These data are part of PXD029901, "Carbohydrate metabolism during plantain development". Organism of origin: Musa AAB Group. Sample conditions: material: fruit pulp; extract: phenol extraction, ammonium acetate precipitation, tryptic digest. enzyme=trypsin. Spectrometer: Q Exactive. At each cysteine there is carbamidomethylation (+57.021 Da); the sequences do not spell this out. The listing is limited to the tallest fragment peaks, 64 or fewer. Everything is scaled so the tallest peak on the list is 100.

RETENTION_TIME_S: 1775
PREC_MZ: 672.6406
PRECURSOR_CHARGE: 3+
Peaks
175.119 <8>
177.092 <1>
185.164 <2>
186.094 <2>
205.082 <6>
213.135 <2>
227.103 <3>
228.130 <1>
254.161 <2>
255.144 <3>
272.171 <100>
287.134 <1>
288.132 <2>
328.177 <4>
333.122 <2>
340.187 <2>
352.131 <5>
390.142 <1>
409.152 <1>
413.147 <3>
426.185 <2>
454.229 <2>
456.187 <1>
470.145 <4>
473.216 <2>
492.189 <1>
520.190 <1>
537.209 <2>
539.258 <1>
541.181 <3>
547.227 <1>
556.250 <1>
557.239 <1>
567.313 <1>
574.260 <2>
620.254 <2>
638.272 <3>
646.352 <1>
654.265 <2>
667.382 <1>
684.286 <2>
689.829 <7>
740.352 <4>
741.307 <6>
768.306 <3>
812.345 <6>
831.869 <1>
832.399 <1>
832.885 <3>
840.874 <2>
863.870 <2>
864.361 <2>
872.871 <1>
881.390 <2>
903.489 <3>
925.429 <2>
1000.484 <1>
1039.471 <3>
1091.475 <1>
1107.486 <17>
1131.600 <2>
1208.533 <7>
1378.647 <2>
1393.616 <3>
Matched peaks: 175.119 is y1 +R | 272.171 is y2 +P | 547.227 is y4 +CD | 684.286 is y5 +H | 741.307 is y6 +G | 812.345 is y7 +A | 925.429 is y8 +L | 1039.471 is y9 +N | 1378.647 is y12 +PEI | 689.829 is y12^2+ | 740.352 is y13^2+ +T | 832.885 is y15^2+ +GQ | 352.131 is b3 +FGM[+15.9949] | 409.152 is b4 +G | 537.209 is b5 +Q | 1091.475 is b10 | 872.871 is b16^2+ | 254.161 is y2-18 | 255.144 is y2-17 | 288.132 is b3-64 | 473.216 is b5-64 | 574.260 is b6-64 | 863.870 is b16-18^2+ | 227.103 is internal PE | 287.134 is internal GQT | 333.122 is internal M[+15.9949]GQ | 340.187 is internal PEI | 390.142 is internal GM[+15.9949]GQ | 454.229 is internal PEIN | 470.145 is internal GHCD | 567.313 is internal PEINL
ID: FGM[+15.9949]GQTPEINLAGHCDPR
Certainty: firm, 99%
PTMs: oxidation on M3; Formula: C84H130N26O28S2; Monoisotopic mass: 2014.8989 Da; Intensity explained: 68%; Backbone bonds with an ion: 12 of 17; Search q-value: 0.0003; Order not fixed by the main ion series: F1-M3, P7-I9, C15-D16